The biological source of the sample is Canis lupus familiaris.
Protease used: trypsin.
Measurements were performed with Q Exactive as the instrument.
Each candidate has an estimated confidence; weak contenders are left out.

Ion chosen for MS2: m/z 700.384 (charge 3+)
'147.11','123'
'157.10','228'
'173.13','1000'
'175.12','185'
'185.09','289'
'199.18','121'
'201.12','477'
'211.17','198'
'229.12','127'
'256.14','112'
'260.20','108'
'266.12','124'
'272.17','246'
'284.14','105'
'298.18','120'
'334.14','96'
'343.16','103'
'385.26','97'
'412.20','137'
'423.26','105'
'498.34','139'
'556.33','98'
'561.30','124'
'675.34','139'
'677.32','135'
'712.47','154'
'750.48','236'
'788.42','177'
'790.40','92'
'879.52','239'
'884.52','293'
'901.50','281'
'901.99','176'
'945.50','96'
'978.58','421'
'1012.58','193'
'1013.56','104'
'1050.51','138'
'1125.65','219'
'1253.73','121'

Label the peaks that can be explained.
| m/z | ion |
|---|---|
| 884.52 | y8 |
| 185.09 | b2 |
| 272.17 | y2 |
| 157.10 | a2 |
| 1125.65 | y10 |
| 1012.58 | y9 |
| 175.12 | y1 |
| 712.47 | y6 |
| 498.34 | y4 |
| 412.20 | int PWQ |
| 1253.73 | y11 |
| 298.18 | b3 |
| 385.26 | y3 |
| 790.40 | int PWQHQL |

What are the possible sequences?
SPLPWQHQLQGDTLIIPR
Assignment confidence: very high
Also possible: none

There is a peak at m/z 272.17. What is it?
The peak at m/z 272.17 is the ion y2, which here means the last 2 residues (PR), charge 1+.

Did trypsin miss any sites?
None present.

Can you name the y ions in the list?
y1, y2, y3, y4, y6, y8, y9, y10 and y11.

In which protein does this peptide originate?
Basement membrane-specific heparan sulfate proteoglycan core protein (HSPG2, A0A8C0RAX9), residues 3201 to 3218; the same sequence is also encoded elsewhere (other genes: 1).